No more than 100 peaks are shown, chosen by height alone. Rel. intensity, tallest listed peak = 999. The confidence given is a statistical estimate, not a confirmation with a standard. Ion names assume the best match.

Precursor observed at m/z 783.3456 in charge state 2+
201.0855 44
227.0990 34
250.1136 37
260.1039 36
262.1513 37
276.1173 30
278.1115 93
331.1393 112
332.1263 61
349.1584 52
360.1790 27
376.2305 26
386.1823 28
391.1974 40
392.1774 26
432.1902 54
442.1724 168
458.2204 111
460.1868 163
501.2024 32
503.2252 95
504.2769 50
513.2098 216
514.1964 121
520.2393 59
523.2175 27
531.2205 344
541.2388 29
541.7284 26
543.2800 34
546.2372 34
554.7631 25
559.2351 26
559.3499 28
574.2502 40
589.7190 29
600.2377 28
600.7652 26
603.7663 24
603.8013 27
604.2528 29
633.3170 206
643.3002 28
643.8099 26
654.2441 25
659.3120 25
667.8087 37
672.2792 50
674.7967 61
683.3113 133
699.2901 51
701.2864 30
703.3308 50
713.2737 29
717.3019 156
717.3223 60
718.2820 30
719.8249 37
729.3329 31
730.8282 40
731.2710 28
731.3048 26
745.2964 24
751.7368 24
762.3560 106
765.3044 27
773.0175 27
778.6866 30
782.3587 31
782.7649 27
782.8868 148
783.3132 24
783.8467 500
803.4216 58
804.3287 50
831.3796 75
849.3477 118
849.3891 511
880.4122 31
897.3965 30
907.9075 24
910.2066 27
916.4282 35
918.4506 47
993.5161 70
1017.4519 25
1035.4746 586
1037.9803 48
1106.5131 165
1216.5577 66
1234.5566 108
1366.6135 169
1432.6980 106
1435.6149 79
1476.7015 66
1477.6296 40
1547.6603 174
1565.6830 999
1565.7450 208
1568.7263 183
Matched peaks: 262.1513 [y2 +SR] | 504.2769 [y4 +EL] | 633.3170 [y5 +E] | 762.3560 [y6 +E] | 849.3891 [y7 +S] | 1035.4746 [y8 +W] | 1106.5131 [y9 +A] | 1234.5566 [y10 +Q] | 683.3113 [y11++ +M] | 201.0855 [b2 +EA] | 332.1263 [b3 +M] | 460.1868 [b4 +Q] | 531.2205 [b5 +A] | 717.3019 [b6 +W] | 804.3287 [b7 +S] | 831.3796 [y7-H2O] | 1017.4519 [y8-H2O] | 1216.5577 [y10-H2O] | 674.7967 [y11-NH3++] | 442.1724 [b4-H2O] | 513.2098 [b5-H2O] | 514.1964 [b5-NH3] | 699.2901 [b6-H2O] | 432.1902 [a4] | 503.2252 [a5] | 1565.6830 [p] | 260.1039 [MQ internal] | 386.1823 [QAW internal]
Likeliest peptide: EAMQAWSEEELSR (almost certain)
Modified residues: none; Theoretical neutral mass: 1564.6828 Da; Mass error: -3.9 ppm; Explained intensity: 54%; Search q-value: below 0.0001; Protein match: Glycogen debranching enzyme (GDB1, Q06625); Protein positions: 588-600; Organism: Saccharomyces cerevisiae; Order taken from the database: E1-A2, E10-L11, S12-R13

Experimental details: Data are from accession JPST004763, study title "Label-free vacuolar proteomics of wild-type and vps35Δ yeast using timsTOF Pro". Organism(s): Saccharomyces cerevisiae. Sample details: strain: BY4741; material: isolated vacuoles; genotype: vps35 deletion; time: stationary phase. Enzyme used for proteolysis: trypsin. Run on timsTOF Pro.